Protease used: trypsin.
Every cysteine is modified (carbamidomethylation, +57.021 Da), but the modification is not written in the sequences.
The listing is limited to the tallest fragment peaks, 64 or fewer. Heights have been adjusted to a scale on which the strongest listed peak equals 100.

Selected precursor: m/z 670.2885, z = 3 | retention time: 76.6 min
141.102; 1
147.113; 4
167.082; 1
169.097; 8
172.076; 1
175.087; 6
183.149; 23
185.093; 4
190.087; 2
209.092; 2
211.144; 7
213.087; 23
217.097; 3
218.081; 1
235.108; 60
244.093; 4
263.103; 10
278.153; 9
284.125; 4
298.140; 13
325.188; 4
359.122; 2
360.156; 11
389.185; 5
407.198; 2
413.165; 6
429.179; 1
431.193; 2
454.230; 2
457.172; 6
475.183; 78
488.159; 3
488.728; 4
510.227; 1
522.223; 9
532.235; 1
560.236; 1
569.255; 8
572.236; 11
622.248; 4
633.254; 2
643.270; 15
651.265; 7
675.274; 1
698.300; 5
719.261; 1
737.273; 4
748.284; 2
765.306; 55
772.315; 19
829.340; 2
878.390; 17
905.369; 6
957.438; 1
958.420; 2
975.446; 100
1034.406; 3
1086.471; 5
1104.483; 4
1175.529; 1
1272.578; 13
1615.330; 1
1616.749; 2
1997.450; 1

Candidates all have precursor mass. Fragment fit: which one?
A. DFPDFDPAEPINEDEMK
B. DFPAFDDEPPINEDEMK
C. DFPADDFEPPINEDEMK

Answer: A
Series b and y, matched ions: 18 for A, 12 for B and 12 for C.

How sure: 0.99
Ions assigned:
  141.102 int. PA-28
  147.113 y1
  169.097 int. PA
  183.149 int. PI-28
  185.093 int. PD-28
  211.144 int. PI
  213.087 int. PD
  235.108 a2
  244.093 int. NE
  263.103 b2
  278.153 y2
  284.125 int. DPA
  298.140 int. PAE
  325.188 int. PIN
  359.122 int. NED
  360.156 b3
  389.185 y3-18
  407.198 y3
  413.165 int. DPAE
  431.193 y7-17(2+)
  454.230 int. EPIN
  457.172 b4-18
  475.183 b4
  488.159 int. NEDE
  522.223 y4
  569.255 int. PINED
  572.236 int. PDFDP
  622.248 b5
  633.254 y5-18
  643.270 int. PDFDPA
  651.265 y5
  698.300 int. PINEDE
  719.261 b6-18
  737.273 b6
  748.284 y6-17
  765.306 y6
  878.390 y7
  905.369 b8
  957.438 y8-18
  958.420 y8-17
  975.446 y8
  1034.406 b9
  1086.471 y9-18
  1104.483 y9
  1175.529 y10
  1272.578 y11